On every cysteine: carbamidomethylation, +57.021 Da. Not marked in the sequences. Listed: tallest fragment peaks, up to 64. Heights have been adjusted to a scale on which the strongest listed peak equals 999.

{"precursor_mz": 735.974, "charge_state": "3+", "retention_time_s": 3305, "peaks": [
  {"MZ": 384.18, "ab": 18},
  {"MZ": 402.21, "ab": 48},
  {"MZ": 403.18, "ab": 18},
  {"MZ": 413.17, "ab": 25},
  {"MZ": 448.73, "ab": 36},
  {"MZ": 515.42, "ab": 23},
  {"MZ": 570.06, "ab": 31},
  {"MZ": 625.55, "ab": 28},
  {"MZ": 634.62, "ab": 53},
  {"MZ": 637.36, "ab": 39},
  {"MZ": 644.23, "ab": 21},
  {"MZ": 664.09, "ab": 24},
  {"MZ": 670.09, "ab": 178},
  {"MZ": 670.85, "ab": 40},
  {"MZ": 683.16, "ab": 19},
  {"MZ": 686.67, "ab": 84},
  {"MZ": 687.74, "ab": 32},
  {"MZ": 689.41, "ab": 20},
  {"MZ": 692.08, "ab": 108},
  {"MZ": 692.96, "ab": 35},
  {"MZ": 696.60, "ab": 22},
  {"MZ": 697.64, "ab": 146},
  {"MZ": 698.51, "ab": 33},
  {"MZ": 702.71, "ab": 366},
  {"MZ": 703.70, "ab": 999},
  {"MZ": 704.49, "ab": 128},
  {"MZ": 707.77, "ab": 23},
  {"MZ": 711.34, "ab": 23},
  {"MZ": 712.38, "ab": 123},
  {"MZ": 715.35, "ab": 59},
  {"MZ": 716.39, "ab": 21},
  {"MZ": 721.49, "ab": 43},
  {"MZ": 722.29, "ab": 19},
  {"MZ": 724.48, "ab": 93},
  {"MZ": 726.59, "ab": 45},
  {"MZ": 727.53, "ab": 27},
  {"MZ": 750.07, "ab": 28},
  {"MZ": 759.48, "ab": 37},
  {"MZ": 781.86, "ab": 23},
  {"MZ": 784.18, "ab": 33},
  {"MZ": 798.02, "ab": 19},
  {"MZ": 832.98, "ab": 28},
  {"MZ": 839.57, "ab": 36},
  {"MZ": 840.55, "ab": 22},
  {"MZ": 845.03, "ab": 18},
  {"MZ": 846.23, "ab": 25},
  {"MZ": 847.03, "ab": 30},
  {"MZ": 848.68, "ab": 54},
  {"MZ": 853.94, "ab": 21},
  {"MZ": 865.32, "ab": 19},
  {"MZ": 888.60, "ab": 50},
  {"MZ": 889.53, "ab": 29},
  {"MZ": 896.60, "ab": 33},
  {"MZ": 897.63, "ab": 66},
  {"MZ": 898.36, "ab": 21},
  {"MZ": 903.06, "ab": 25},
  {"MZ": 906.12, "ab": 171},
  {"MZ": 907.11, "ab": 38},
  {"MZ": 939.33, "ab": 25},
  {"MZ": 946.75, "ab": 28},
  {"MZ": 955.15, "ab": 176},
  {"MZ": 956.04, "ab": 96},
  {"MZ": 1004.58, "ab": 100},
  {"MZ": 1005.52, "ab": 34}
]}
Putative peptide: TPVDES[Phospho]DDEIEHDEIPTGK (almost certain, 99%)
PTMs: phosphorylation on S6
Matched intensity: 48%
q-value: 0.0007
Source protein: Myopalladin (Mypn, Q5DTJ9)
Residues: 919-937
Residues whose order the peaks leave open: T1-P2, S6-D7, E9-H12, P16-K19
Peak labels: 703.70 parent-H3PO4^3, 670.09 y17^3, 955.15 y16^2, 906.12 y16-H3PO4^2, 692.08 y12^2, 1004.58 y17^2, 724.48 b12^2, 402.21 y4, 759.48 y7, 832.98 y14^2, 413.17 b4, 939.33 b8, 515.42 y5, 853.94 b15-H3PO4^2, 644.23 y6, 403.18 y4 isotope

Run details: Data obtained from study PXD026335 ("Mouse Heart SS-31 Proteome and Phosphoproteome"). Sampled organism(s): Mus musculus. Sample details: material: heart; extract: phosphopeptide enrichment (Fe-IMAC); method: LTQ Orbitrap Velos, CID ion trap MS/MS. Peptides were produced with trypsin as the protease. The data were collected using CID fragmentation. Expect fragment mass errors of up to 0.5 m/z.